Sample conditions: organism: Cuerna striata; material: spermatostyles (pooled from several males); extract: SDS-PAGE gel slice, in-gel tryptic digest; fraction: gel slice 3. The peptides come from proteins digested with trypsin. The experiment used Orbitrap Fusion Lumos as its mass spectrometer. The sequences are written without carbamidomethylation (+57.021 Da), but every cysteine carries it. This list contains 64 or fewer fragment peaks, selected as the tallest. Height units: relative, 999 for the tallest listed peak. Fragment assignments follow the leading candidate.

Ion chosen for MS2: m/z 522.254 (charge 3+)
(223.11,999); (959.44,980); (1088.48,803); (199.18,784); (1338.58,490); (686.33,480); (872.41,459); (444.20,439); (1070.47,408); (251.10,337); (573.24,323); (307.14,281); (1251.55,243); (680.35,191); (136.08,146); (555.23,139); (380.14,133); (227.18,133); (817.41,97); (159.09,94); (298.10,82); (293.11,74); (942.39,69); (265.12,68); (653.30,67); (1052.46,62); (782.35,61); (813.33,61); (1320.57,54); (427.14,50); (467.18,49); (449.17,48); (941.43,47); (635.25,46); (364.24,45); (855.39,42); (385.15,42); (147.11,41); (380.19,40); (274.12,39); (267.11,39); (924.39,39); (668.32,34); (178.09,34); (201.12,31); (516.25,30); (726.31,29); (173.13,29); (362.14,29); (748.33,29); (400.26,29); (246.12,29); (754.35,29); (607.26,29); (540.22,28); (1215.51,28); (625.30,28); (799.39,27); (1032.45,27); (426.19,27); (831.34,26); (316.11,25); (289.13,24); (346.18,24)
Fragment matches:
- y1, 147.11
- y2, 307.14
- y3, 444.20
- y4, 573.24
- y5, 686.33
- y6, 872.41
- y7, 959.44
- y8, 1088.48
- y9, 1251.55
- y10, 1338.58
- b2, 227.18
- y2-H2O, 289.13
- y3-H2O, 426.19
- y4-H2O, 555.23
- y5-H2O, 668.32
- y7-H2O, 941.43
- y8-H2O, 1070.47
- y10-H2O, 1320.57
- a2, 199.18
- precursor-H2O+++, 516.25
- IS-CO internal, 173.13
- IS internal, 201.12
- SY-CO internal, 223.11
- SW-CO internal, 246.12
- SY internal, 251.10
- YE-CO internal, 265.12
- EH internal, 267.11
- SW internal, 274.12
- YE internal, 293.11
- HC internal, 298.10
- SYE-H2O internal, 362.14
- SYE internal, 380.14
- LEH internal, 380.19
- EHC internal, 427.14
- SYES internal, 467.18
- LEHC internal, 540.22
- imm Y, 136.08
- imm W, 159.09
Peptide: LISYESWLEHCK
Chance of being right: 0.99
Modified residues: only the fixed ones; Elemental formula: C71H105N17O21S; Intensity explained: 87%; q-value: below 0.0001; Source protein: Tektin (g.25433, A0A1B6GWJ6); Residues: 214-225; Residues whose order the peaks leave open: none